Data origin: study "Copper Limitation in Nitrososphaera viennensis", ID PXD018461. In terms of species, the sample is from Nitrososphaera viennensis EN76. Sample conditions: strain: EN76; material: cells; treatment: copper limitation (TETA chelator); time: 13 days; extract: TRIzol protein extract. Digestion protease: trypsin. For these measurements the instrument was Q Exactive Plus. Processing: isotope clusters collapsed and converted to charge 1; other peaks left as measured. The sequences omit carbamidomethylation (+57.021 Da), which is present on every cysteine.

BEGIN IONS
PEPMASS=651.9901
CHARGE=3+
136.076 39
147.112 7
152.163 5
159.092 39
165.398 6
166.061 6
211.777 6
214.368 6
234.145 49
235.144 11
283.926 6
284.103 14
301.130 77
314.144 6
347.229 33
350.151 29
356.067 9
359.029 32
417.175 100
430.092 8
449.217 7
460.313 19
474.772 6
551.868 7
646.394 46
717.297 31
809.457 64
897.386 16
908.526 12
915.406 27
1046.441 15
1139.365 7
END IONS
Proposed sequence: YHPGFDPTMVYWLLSK
ID confidence: firm, 99%
Formula: C95H132N20O23S | Monoisotopic mass: 1952.9495 Da | Precursor error: -0.5 ppm | Share of listed intensity explained: 82% | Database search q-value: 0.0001 | Species: Nitrososphaera viennensis | Order not shown by the fragments: Y1-H2, P3-D6, P7-T8
Assigned peaks:
136.076	imm. Y
147.112	y1
159.092	imm. W
234.145	y2
301.130	b2
347.229	y3
350.151	b6-H2O^2+
417.175	internal PGFD
449.217	internal VYW
460.313	y4
646.394	y5
717.297	b6
809.457	y6
897.386	b8-H2O
908.526	y7
915.406	b8
1046.441	b9